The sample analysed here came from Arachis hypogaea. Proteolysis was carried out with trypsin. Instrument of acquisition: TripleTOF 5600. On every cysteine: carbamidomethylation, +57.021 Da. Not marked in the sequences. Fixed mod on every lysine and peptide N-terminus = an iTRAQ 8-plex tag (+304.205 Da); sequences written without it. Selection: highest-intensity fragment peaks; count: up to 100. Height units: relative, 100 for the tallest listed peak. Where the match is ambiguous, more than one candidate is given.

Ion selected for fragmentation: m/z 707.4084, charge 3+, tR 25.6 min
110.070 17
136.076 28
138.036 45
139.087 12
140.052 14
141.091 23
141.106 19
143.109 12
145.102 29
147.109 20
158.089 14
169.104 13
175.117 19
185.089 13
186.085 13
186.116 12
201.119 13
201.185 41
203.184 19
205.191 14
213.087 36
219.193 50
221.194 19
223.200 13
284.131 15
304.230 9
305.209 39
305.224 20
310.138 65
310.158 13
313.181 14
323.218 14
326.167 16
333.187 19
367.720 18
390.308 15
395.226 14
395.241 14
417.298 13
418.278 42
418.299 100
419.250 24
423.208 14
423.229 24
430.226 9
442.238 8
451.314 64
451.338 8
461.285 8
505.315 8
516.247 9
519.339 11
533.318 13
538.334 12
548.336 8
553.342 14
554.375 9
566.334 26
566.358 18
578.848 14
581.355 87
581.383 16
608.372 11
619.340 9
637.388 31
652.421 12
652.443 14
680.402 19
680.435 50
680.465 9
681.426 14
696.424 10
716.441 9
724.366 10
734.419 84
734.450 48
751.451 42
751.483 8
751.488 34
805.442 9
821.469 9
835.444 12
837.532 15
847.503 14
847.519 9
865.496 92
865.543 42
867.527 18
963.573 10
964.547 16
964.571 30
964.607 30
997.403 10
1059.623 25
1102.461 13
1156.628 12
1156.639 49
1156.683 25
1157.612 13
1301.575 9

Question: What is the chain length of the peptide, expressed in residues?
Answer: Length: 14 residues.

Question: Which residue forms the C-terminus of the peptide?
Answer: K = lysine.

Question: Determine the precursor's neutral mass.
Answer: 2119.203 Da, found by subtracting 1.00728 from the m/z and multiplying the difference by 3.

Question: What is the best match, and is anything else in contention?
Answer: IYVANVPPDLPADK
Probability correct: 99%

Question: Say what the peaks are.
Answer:
mz,ion
451.314,y1
566.334,y2
637.388,y3
734.419,y4
367.720,y4++
847.519,y5
1156.639,y8
418.299,b1
581.355,b2
680.435,b3
751.451,b4
865.496,b5
964.571,b6
548.336,y2-H2O
847.503,b5-H2O
390.308,a1
652.443,a3
310.138,internal PPD
326.167,internal PDL
136.076,Imm-Y
305.209,whole tag

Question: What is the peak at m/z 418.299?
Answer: The peak at m/z 418.299 is the ion b1, which here means the first residue (I), charge 1+.